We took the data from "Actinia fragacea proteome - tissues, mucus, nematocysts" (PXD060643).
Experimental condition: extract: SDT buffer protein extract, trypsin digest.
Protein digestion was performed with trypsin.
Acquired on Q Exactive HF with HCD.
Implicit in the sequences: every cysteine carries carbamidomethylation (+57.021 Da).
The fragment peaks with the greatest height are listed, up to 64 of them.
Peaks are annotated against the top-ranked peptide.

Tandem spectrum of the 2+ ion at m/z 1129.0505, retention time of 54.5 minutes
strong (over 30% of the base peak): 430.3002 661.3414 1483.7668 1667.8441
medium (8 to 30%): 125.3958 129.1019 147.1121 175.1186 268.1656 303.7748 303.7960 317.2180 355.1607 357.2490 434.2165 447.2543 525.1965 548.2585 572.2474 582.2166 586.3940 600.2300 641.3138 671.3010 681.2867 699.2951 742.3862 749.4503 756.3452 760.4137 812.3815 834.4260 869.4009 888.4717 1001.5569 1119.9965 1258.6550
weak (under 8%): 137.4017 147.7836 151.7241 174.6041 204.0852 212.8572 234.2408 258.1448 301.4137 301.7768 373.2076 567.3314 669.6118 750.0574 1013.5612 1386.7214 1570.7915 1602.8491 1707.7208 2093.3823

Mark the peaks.
y1+	175.1186
y3+	434.2165
y4+	548.2585
y5+	661.3414
y6+	760.4137
y7+	888.4717
y8+	1001.5569
y10+	1258.6550
y11+	1386.7214
y12+	1483.7668
y12++	742.3862
y13+	1570.7915
y14+	1667.8441
y14++	834.4260
b4+	373.2076
b3-H2O+	268.1656
b6-H2O+	572.2474
int(LSG)	258.1448
int(PQE)	355.1607

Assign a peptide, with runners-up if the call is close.
#1 ATLSGCPSPQEQLQVLNCVR (very strong)